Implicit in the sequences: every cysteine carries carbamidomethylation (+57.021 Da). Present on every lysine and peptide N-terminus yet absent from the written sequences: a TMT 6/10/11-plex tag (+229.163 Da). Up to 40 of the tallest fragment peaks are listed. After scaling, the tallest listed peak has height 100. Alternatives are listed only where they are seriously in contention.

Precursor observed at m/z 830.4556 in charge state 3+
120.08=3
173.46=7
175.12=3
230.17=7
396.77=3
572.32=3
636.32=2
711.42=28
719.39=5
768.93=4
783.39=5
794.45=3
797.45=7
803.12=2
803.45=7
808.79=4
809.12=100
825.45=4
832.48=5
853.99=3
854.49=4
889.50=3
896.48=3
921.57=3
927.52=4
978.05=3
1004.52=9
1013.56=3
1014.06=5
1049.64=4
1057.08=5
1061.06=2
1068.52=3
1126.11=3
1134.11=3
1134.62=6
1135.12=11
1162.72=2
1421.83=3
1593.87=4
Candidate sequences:
1) M[+15.9949]SATFIGN[+0.9840]STAIQELFKR (0.99)
Modifications: oxidation on M1 and deamidation on N8; Formula: C105[13C]8H183N25[15N]2O33S; Error: +1.9 ppm; Share of listed intensity explained: 82%; Backbone bonds with an ion: 13 of 17; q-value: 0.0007; Precursor neutral mass: 2488.345 Da; Order not shown by the fragments: S9-A11, L15-K17
Matched peaks: 120.08 imm. F; 175.12 y1; 230.17 whole tag; 396.77 y4²⁺; 572.32 b4-CH4SO; 636.32 b4; 711.42 y10²⁺; 719.39 b5-CH4SO; 768.93 y11²⁺; 783.39 b5; 797.45 y12²⁺; 809.12 parent-CH4SO³⁺; 832.48 b6-CH4SO; 853.99 y13²⁺; 854.49 y13²⁺ M+1; 889.50 b7-CH4SO; 896.48 b6; 921.57 y5; 927.52 y14²⁺; 978.05 y15²⁺; 1004.52 b8-CH4SO; 1013.56 y16²⁺; 1014.06 y16²⁺ M+1; 1049.64 y6; 1057.08 y17²⁺; 1068.52 b8; 1162.72 y7; 1421.83 y10; 1593.87 y12

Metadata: Sample organism: Homo sapiens. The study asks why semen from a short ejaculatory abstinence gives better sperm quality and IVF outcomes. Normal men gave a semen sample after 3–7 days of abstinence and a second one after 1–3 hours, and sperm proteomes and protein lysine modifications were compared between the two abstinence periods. The sample: material: sperm from semen; clinical group: normal. Proteins were subjected to digestion with trypsin. Instrument used: Orbitrap Fusion. Fragmentation used: HCD.